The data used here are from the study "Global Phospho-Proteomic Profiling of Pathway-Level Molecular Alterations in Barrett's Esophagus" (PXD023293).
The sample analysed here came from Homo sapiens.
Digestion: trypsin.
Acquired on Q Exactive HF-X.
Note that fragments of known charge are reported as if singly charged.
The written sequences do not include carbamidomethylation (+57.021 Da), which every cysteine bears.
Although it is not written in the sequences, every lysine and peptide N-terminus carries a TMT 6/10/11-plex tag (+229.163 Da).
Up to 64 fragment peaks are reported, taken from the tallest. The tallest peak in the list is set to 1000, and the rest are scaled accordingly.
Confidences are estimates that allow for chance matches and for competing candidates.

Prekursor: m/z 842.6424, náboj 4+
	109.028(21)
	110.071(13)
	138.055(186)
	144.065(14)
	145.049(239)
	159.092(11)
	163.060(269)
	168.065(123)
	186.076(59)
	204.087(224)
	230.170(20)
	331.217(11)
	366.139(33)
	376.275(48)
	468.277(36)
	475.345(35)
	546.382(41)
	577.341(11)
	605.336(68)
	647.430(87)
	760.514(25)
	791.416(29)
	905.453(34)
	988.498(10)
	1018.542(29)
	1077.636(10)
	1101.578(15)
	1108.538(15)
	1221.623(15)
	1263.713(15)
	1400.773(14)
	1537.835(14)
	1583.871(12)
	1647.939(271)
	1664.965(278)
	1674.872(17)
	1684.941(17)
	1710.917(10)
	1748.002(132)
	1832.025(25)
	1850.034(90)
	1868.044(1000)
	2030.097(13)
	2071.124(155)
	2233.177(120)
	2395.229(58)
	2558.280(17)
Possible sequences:
1. THHWN[Glycan:HexNAc2Hex8]ITAVK, probable
Molecular formula: C135[13C]8H229N21[15N]2O68
Matched intensity: 69%
Backbone bonds with an ion: 9 of 9
Species: Homo sapiens
Observed mass: 3366.540 Da
Stretches of unproven order: none
Peak labels:
110.071,immonium H
138.055,ox HexNAc fragment
144.065,ox HexNAc fragment
159.092,immonium W
168.065,ox HexNAc-2H2O
186.076,ox HexNAc-H2O
204.087,ox HexNAc
230.170,whole tag
331.217,b1
366.139,ox HexHexNAc
376.275,y1
468.277,b2
475.345,y2
546.382,y3
577.341,a3
605.336,b3
647.430,y4
760.514,y5
791.416,b4
905.453,b5
1018.542,b6
1101.578,b7-H2O
1664.965,Y0
1868.044,Y1
2071.124,Y2
2233.177,Y3
2395.229,Y4